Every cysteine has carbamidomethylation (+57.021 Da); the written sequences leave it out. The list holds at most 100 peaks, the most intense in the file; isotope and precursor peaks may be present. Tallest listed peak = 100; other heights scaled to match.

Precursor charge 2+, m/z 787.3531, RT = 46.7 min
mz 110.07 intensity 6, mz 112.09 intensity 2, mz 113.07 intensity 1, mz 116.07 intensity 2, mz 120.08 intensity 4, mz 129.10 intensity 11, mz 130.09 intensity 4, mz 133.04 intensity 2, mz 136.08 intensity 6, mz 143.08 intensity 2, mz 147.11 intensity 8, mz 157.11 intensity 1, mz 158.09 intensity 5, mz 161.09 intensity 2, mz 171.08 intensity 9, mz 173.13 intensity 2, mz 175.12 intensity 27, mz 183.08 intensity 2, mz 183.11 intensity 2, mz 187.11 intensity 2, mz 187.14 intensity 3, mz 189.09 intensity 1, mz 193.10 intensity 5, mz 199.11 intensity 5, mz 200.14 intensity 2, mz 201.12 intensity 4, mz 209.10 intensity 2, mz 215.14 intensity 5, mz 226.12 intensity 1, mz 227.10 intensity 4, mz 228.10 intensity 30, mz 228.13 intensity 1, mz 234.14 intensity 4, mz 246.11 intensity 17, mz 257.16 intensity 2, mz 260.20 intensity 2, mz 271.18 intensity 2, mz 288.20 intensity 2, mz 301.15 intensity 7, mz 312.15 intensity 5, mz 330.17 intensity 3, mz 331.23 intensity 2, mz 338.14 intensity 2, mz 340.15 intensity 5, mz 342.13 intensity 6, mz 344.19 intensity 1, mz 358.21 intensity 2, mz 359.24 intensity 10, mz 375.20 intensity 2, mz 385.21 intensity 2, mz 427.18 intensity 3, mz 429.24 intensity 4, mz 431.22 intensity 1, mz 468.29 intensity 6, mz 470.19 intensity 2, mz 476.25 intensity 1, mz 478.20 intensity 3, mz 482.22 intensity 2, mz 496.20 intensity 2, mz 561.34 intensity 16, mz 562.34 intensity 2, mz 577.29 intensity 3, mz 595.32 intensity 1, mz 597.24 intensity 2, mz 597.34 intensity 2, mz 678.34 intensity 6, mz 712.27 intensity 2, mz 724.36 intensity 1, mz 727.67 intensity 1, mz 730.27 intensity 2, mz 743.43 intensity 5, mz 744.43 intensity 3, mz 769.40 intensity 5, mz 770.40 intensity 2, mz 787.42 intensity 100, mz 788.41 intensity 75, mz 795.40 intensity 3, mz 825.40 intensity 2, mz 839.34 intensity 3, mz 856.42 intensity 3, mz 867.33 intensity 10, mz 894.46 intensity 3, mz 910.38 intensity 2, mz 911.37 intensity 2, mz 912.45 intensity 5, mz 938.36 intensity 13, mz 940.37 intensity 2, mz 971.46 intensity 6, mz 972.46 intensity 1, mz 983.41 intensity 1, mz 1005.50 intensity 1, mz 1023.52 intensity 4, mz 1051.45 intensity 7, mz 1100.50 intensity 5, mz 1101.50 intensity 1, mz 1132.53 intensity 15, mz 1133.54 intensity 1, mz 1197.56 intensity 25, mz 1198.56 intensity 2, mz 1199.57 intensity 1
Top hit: STGMPEDMQEHAIK - almost certain
Chemical formula: C64H104N18O24S2
Monoisotopic mass: 1572.6912 Da
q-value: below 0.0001
Taxon: Schistosoma mansoni
Residues the ladder does not order: S1-T2, D7-Q9
What each peak is:
110.07  immonium H
129.10  y1-H2O
130.09  y1-NH3
147.11  y1
161.09  a2
171.08  b2-H2O
189.09  b2
228.10  b3-H2O
246.11  b3
260.20  y2
331.23  y3
338.14  int EHA
342.13  int PED
468.29  y4
597.34  y5
730.27  int PEDMQE
971.46  y8
972.46  y8 13C
1100.50  y9
1101.50  y9 13C
1197.56  y10
1198.56  y10 13C
1199.57  y10 13C2

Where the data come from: The sample derives from Schistosoma mansoni. Experimental condition: material: male head; time: adult, 45 days after mouse infection; sex: male. Proteolysis: trypsin.